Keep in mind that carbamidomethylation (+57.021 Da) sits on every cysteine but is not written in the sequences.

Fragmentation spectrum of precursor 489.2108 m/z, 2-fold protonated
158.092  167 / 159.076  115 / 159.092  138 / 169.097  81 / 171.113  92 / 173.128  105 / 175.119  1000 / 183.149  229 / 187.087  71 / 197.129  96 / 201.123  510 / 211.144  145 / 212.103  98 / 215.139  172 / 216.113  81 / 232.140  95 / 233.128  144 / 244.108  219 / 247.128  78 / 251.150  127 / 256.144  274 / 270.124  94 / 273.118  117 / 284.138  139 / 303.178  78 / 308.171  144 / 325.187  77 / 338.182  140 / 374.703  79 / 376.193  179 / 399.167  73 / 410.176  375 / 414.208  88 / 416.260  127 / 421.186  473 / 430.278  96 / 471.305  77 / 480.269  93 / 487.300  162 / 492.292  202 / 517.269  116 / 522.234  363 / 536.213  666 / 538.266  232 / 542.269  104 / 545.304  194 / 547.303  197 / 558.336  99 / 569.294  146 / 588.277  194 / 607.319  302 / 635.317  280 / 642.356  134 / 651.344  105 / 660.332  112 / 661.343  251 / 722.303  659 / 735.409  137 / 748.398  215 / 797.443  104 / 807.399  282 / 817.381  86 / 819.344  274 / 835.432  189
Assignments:
  158.092 y_1-17
  159.076 b_2
  159.092 W immonium
  175.119 y_1
  273.118 y_2-17
  399.167 int. PWD
  410.176 y_6^2+
  421.186 y_3
  536.213 y_4
  819.344 y_6
Best candidate: SAPWDMDR
Confidence: near certain, 99%
Modifications: none
Formula: C41H60N12O14S
Calculated mass: 976.4073 Da
Mass error: -0.2 ppm
Bond coverage: 4 of 7
Protein match: Serine--glyoxylate transaminase, putative (SPO3029, Q5LP23)
Position in protein: 119-126
Precursor neutral mass: 976.407 Da
Residues whose order the peaks leave open: S1-A2, P3-W4, M6-D7

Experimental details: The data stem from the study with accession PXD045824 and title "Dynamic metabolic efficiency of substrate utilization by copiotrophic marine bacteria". The study's record names Alteromonas macleodii and Ruegeria pomeroyi DSS-3. Experimental condition: strain: DSS-3; material: cells; medium: glucose + acetate. Digestion was done with trypsin. Measurements were performed with Orbitrap Fusion as the instrument.